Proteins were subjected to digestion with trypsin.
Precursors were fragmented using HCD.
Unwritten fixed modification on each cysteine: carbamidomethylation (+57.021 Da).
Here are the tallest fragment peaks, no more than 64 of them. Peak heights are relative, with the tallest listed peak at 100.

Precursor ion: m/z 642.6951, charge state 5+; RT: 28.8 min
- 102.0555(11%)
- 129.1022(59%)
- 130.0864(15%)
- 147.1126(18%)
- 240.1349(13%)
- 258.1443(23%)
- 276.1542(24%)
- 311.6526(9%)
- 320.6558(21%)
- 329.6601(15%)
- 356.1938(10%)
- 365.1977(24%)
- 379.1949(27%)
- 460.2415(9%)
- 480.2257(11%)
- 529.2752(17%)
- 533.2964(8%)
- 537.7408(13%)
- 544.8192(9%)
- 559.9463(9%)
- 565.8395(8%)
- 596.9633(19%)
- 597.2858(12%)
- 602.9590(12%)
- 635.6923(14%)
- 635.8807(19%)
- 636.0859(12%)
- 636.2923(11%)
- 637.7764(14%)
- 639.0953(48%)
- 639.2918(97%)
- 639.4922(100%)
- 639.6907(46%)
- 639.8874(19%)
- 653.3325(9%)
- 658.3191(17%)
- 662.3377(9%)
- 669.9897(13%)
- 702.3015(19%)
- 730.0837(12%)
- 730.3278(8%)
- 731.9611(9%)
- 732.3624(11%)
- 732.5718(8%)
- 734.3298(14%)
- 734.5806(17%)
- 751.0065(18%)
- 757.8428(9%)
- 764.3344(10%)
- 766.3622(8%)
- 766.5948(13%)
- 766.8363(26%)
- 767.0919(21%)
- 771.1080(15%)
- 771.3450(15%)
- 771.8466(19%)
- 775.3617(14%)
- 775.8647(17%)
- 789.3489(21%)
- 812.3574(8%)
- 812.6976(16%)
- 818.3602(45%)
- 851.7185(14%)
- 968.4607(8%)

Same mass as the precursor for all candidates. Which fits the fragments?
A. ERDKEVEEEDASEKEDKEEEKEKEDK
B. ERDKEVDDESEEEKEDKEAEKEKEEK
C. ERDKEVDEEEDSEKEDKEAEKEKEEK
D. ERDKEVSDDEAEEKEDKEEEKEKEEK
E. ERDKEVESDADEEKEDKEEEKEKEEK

D, namely ERDKEVSDDEAEEKEDKEEEKEKEEK. b and y ions with a match: 7 for A, 11 for B, 11 for C, 23 for D and 19 for E.

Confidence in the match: secure
Marked peaks: a1 (102.0555), y1-H2O (129.1022), y1-NH3 (130.0864), y1 (147.1126), y2-H2O (258.1443), y2 (276.1542), b5-H2O²⁺ (320.6558), b5²⁺ (329.6601), b6²⁺ (379.1949), y7²⁺ (460.2415), b8²⁺ (480.2257), b4 (529.2752), y4 (533.2964), b9²⁺ (537.7408), y13³⁺ (559.9463), y14³⁺ (602.9590), b11²⁺ (637.7764), precursor-H2O⁵⁺ (639.0953), precursor-NH3⁵⁺ (639.2918), precursor-NH3⁵⁺ 13C (639.4922), precursor-NH3⁵⁺ 13C2 (639.6907), precursor-NH3⁵⁺ 13C3 (639.8874), y10²⁺ (653.3325), b5 (658.3191), y5 (662.3377), b12²⁺ (702.3015), y18³⁺ (751.0065), b19³⁺ (764.3344), y12-H2O²⁺ (766.3622), b13²⁺ (766.8363), y12²⁺ (775.3617), y12²⁺ 13C (775.8647), y19³⁺ (789.3489), y20³⁺ (818.3602), y15²⁺ (968.4607)